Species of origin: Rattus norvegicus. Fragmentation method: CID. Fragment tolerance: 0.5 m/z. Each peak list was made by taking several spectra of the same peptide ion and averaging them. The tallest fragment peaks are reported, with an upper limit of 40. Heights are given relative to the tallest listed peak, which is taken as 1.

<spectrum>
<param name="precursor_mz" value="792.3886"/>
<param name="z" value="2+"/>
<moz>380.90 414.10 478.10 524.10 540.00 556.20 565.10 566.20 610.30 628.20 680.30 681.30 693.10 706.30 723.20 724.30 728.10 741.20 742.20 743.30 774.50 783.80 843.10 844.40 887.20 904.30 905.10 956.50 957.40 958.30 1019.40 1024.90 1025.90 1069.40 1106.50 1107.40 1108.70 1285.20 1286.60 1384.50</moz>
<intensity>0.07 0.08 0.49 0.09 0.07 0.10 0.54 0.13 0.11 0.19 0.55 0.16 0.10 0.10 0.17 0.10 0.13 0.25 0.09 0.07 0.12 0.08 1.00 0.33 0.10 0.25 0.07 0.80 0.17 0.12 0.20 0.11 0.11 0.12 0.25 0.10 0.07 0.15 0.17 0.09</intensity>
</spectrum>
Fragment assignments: y(4) at 380.90; y(5) +P at 478.10; y(6) +S at 565.10; y(7) +D at 680.30; y(8) +Y at 843.10; y(9) +L at 956.50; y(10) +L at 1069.40; y(13) +VDT at 1384.50; y(13)++ at 693.10; b(4) at 414.10; b(6) +TL at 628.20; b(7) +L at 741.20; b(8) +Y at 904.30; b(9) +D at 1019.40; b(10) +S at 1106.50; b(6)-H2O at 610.30; b(7)-H2O at 723.20; b(8)-NH3 at 887.20; y(6) isotope at 566.20; y(7) isotope at 681.30; b(7) isotope at 742.20; y(9) isotope at 957.40; b(10) isotope at 1107.40
Putative peptide: AQVDTLLYDSPGAHP [near certain, 99%]
Theoretical neutral mass: 1582.7627 Da; Matched intensity: 75%; Residues the ladder does not order: A1-Q2, V3-D4, G12-P15